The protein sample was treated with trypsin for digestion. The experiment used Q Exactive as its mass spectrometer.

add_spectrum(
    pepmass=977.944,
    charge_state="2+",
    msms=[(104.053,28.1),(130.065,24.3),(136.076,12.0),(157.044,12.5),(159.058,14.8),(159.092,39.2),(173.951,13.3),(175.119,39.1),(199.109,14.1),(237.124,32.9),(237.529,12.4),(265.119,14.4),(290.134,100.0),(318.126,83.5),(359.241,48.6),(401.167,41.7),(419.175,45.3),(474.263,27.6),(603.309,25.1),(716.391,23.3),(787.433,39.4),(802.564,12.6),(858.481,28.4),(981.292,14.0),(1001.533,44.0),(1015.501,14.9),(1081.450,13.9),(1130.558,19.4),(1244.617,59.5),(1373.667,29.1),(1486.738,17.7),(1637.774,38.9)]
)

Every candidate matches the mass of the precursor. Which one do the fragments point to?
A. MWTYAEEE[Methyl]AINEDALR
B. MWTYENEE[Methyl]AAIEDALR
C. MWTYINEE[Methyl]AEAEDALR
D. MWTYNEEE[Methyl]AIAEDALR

The answer is B, MWTYENEE[Methyl]AAIEDALR. Totals of matched b and y ions: 8 for A, 14 for B, 9 for C and 12 for D.

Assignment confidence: fairly high
Fragment annotation:
175.119 y1
359.241 y3
474.263 y4
603.309 y5
716.391 y6
787.433 y7
858.481 y8
1001.533 y9
1130.558 y10
1244.617 y11
1373.667 y12
1637.774 y14
318.126 b2
419.175 b3
401.167 b3-H2O
290.134 a2
237.124 internal-TY-CO
265.119 internal-TY
104.053 M immonium
136.076 Y immonium
159.092 W immonium